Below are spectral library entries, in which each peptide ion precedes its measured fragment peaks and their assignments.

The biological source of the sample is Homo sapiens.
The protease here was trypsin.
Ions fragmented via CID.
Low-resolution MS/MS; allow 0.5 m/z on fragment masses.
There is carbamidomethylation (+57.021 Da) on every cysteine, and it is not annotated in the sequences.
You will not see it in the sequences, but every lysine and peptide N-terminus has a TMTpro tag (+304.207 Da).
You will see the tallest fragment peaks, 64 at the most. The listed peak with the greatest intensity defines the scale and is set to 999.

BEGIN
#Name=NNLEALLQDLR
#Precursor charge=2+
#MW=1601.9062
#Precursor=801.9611
mass/charge & Relative intensity & Annotation \\
288.31 & 361 & y2 \\
423.04 & 110 &  \\
451.44 & 212 &  \\
535.46 & 94 &  \\
563.82 & 120 &  \\
564.56 & 97 &  \\
599.49 & 155 &  \\
604.02 & 226 &  \\
618.55 & 97 & a3 \\
644.51 & 108 & y5 \\
646.43 & 104 & b3 \\
715.55 & 99 &  \\
720.39 & 172 &  \\
735.67 & 114 &  \\
742.61 & 94 &  \\
744.89 & 138 &  \\
745.68 & 91 &  \\
770.06 & 107 &  \\
770.73 & 105 &  \\
775.43 & 320 & b4 \\
780.48 & 298 &  \\
781.43 & 98 &  \\
784.29 & 112 &  \\
790.01 & 150 &  \\
790.83 & 157 &  \\
793.53 & 321 &  \\
821.69 & 102 &  \\
828.76 & 240 & y7 or b5-H2O \\
831.52 & 101 &  \\
844.67 & 131 &  \\
846.64 & 220 & b5 \\
850.78 & 110 &  \\
854.91 & 93 &  \\
870.24 & 91 &  \\
873.90 & 122 &  \\
881.67 & 91 &  \\
892.33 & 106 &  \\
900.27 & 99 &  \\
902.67 & 114 &  \\
918.44 & 124 &  \\
931.68 & 91 &  \\
957.73 & 148 & y8 \\
959.67 & 297 & b6 \\
962.43 & 99 &  \\
964.79 & 92 &  \\
994.99 & 126 &  \\
997.73 & 105 &  \\
1016.96 & 280 &  \\
1070.82 & 125 & y9 \\
1072.89 & 219 & b7 \\
1086.91 & 132 &  \\
1184.96 & 112 & y10 \\
1185.92 & 93 & y10 iso1 \\
1201.06 & 126 &  \\
1206.82 & 109 &  \\
1298.94 & 108 & b9-NH3 \\
1316.01 & 999 & b9 \\
1442.05 & 294 &  \\
1443.01 & 356 &  \\
1443.95 & 174 &  \\
1446.06 & 179 &  \\
1447.11 & 296 &  \\
1448.13 & 317 &  \\
1449.00 & 184 &  \\
END
Match confidence: near certain, 99%

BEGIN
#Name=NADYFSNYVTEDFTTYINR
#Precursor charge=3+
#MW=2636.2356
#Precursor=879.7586
mass/charge & Relative intensity & Annotation \\
289.34 & 172 & y2 \\
402.35 & 272 & y3 \\
451.38 & 153 &  \\
565.35 & 440 & y4 \\
566.27 & 151 & y4 iso1 \\
604.60 & 85 &  \\
605.45 & 90 & b3 \\
640.54 & 856 & b8++ \\
666.42 & 289 & y5 \\
667.46 & 167 &  \\
690.01 & 586 & b9++ \\
690.82 & 120 &  \\
731.82 & 142 &  \\
740.76 & 239 & b10++ \\
741.96 & 128 &  \\
767.36 & 346 & y6 \\
768.52 & 251 &  \\
773.44 & 105 &  \\
796.15 & 321 & b11-H2O++ \\
852.93 & 105 &  \\
853.86 & 125 &  \\
854.76 & 109 &  \\
858.40 & 90 &  \\
859.41 & 134 &  \\
862.35 & 210 & b12++ or y14++ \\
865.14 & 106 &  \\
866.05 & 99 &  \\
868.04 & 420 &  \\
869.12 & 130 &  \\
895.13 & 83 &  \\
914.43 & 148 & y7 \\
915.50 & 239 & b5 \\
936.17 & 283 & b13++ \\
982.04 & 83 &  \\
986.66 & 394 & b14++ \\
987.55 & 153 &  \\
1003.40 & 97 &  \\
1019.28 & 260 &  \\
1019.94 & 106 &  \\
1022.72 & 93 &  \\
1023.61 & 82 &  \\
1028.30 & 859 & b15-H2O++ \\
1029.36 & 376 &  \\
1030.59 & 183 &  \\
1037.19 & 121 & b15++ \\
1042.20 & 100 &  \\
1094.17 & 94 &  \\
1100.26 & 92 &  \\
1101.20 & 145 & y18-H2O++ \\
1109.84 & 999 & y18++ or b16-H2O++ \\
1110.65 & 488 &  \\
1116.56 & 95 & b7 \\
1159.51 & 91 &  \\
1175.41 & 459 & b17++ \\
1176.31 & 172 &  \\
1241.15 & 141 &  \\
1259.70 & 193 & y10 \\
1260.78 & 173 & y10 iso1 \\
1278.23 & 118 &  \\
1279.80 & 92 &  \\
1280.66 & 98 &  \\
1298.73 & 83 &  \\
1378.61 & 133 & b9 \\
1379.85 & 85 &  \\
END
Match confidence: near certain, 99%

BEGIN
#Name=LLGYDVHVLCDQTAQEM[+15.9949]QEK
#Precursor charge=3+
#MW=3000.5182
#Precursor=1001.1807
mass/charge & Relative intensity & Annotation \\
418.38 & 54 & b1 \\
451.45 & 184 & y1 \\
552.11 & 365 & b7++ \\
580.50 & 91 & y2 \\
601.64 & 334 & b8++ \\
658.18 & 161 & b9++ \\
708.59 & 90 & y3 \\
724.29 & 52 &  \\
738.19 & 128 & b10++ \\
791.67 & 99 &  \\
795.90 & 441 & b11++ \\
804.21 & 53 &  \\
855.63 & 154 & y4 \\
856.64 & 52 & y4 iso1 \\
859.73 & 254 & b12++ \\
866.68 & 472 & b5 \\
867.75 & 176 & b5 iso1 \\
888.44 & 98 &  \\
901.30 & 280 & y12++ or b13-H2O++ \\
902.22 & 82 &  \\
910.31 & 246 & b13++ \\
920.65 & 76 &  \\
936.87 & 303 & b14-H2O++ \\
945.91 & 184 & b14++ \\
965.82 & 227 & b6 \\
966.76 & 140 & b6 iso1 \\
969.44 & 69 &  \\
974.43 & 275 &  \\
980.38 & 999 &  \\
984.70 & 134 & y5 \\
985.74 & 73 & y5 iso1 \\
989.82 & 72 &  \\
1009.91 & 67 & b15++ \\
1019.38 & 65 & y14++ \\
1037.12 & 84 &  \\
1059.94 & 80 & y15-H2O++ \\
1068.95 & 299 & y15++ \\
1069.86 & 63 &  \\
1074.49 & 282 & b16++ \\
1075.18 & 108 &  \\
1095.70 & 60 & y6-NH3 \\
1102.88 & 113 & b7 \\
1112.85 & 166 & y6 \\
1113.77 & 63 & y6 iso1 \\
1148.11 & 167 &  \\
1183.87 & 150 & y7 \\
1184.87 & 67 & y7 iso1 \\
1201.91 & 134 & b8 \\
1202.98 & 66 & b8 iso1 \\
1212.11 & 173 &  \\
1244.69 & 75 &  \\
1276.69 & 324 &  \\
1277.35 & 55 &  \\
1284.98 & 143 & y8 \\
1285.90 & 53 & y8 iso1 \\
1293.10 & 75 & y19++ \\
1315.07 & 54 & b9 \\
1413.06 & 120 & y9 \\
1414.03 & 67 & y9 iso1 \\
1421.62 & 220 &  \\
1422.76 & 71 &  \\
1423.75 & 70 &  \\
1424.65 & 66 &  \\
1801.22 & 61 &  \\
END
Match confidence: near certain, 99%